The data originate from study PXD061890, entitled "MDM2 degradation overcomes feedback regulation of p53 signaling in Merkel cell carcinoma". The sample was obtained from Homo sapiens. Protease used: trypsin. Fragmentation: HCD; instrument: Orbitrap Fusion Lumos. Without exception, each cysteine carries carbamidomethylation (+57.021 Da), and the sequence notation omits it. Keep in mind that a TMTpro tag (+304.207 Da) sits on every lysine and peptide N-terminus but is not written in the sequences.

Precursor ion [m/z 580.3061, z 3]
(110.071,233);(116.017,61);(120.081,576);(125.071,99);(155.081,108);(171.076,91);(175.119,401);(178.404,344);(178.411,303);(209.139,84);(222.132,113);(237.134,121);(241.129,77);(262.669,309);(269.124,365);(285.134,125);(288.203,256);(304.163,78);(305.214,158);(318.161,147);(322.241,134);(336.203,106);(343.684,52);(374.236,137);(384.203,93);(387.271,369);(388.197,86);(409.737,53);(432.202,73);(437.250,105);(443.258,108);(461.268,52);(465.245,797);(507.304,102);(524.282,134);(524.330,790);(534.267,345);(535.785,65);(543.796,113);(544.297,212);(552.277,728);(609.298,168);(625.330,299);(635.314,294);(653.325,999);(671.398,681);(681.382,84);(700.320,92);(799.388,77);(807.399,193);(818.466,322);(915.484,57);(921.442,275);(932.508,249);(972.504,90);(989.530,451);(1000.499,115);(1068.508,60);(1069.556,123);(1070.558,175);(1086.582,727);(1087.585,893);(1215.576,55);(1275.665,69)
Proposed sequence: CSTPGNFFHVLR
Conf.: 0.99
Mods: only the fixed ones; Chemical formula: C72[13C]7H120N20[15N]2O20S; Explained intensity: 81%; Cleavages seen: 11 of 11; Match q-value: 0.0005; From protein: 2-oxoglutarate dehydrogenase complex component E1 (OGDH, Q02218); Position in protein: 832-843; Species: Homo sapiens; Observed mass: 1737.896 Da; Termini: one end was not made by the enzyme; Order taken from the database: none
Interpreted peaks:
H immonium: 110.071
F immonium: 120.081
int. PG: 155.081
y(1): 175.119
int. HV-CO: 209.139
int. HV: 237.134
y(4)(2+): 262.669
int. PGN: 269.124
int. FH: 285.134
y(2): 288.203
cleaved tag: 305.214
y(5)(2+): 336.203
int. FHV: 384.203
y(3): 387.271
y(6)(2+): 409.737
int. FFH: 432.202
a(1): 437.250
b(1): 465.245
y(4)-NH3: 507.304
a(2): 524.282
y(4): 524.330
b(2)-H2O: 534.267
y(9)(2+): 543.796
b(2): 552.277
a(3): 625.330
b(3)-H2O: 635.314
b(3): 653.325
y(5): 671.398
int. PGNFFH: 700.320
b(5): 807.399
y(6): 818.466
y(7)-NH3: 915.484
b(6): 921.442
y(7): 932.508
y(8)-NH3: 972.504
y(8): 989.530
b(7): 1068.508
y(9)-NH3: 1069.556
y(9): 1086.582
y(9) isotope: 1087.585
b(8): 1215.576